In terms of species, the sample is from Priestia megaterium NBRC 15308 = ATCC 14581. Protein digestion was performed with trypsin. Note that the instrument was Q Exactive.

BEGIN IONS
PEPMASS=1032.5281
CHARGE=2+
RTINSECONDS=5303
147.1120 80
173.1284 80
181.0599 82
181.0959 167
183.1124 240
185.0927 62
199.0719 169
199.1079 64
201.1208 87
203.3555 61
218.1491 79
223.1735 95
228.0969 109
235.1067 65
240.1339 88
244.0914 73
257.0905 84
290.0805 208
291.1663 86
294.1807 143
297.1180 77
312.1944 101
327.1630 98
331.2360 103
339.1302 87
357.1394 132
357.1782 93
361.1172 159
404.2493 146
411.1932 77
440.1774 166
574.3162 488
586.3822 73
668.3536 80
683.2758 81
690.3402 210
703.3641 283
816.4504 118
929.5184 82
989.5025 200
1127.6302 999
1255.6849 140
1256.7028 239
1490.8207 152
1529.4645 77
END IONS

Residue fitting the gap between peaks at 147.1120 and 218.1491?
Here the gap is 71.0371, a match for alanine (A) with its residue mass of 71.0371.

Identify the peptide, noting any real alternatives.
  VTESGTSFGAPTLIENELAK (very strong, 99%)

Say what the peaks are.
147.1120 y1, 173.1284 a2, 181.0959 PT-H2O internal, 183.1124 b2-H2O, 199.1079 PT internal, 201.1208 b2, 218.1491 y2, 235.1067 SF internal, 244.0914 EN internal, 327.1630 GAPT internal, 331.2360 y3, 357.1782 IEN internal, 574.3162 y5, 703.3641 y6, 816.4504 y7, 929.5184 y8, 1127.6302 y10, 1255.6849 y12